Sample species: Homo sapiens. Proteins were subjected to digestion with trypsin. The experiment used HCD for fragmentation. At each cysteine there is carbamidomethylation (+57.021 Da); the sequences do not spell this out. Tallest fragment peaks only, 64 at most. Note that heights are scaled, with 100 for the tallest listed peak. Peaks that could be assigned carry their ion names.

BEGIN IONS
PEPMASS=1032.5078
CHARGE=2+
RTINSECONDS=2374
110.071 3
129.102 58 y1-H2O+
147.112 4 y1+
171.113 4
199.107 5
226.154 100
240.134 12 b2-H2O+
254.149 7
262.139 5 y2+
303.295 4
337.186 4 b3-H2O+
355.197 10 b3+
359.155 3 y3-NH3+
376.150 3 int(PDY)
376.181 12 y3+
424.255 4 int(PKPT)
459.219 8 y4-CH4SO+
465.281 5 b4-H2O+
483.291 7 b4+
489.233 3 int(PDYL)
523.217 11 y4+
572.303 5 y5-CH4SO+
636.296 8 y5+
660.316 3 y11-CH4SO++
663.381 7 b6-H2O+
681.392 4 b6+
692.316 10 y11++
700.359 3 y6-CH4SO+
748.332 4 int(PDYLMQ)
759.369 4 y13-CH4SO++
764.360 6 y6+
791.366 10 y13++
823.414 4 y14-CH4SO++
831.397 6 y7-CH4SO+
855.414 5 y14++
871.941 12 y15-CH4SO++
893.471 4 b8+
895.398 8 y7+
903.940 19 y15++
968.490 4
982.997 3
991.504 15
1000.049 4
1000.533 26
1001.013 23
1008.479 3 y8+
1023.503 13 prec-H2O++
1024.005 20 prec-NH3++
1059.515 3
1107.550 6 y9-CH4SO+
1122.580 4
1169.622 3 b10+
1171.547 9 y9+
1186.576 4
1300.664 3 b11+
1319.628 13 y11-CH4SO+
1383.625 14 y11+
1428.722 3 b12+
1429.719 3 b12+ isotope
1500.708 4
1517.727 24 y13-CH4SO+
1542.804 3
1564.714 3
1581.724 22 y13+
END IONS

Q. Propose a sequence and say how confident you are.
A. EKPKPTPDYLMQLM(+15.99)NDK [almost certain, 99%]

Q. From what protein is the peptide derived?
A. KH domain-containing RNA-binding protein QKI (QKI, Q96PU8), residues 9 to 25.

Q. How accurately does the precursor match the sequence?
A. Error -2.8 ppm vs. calculated m/z 1032.5107.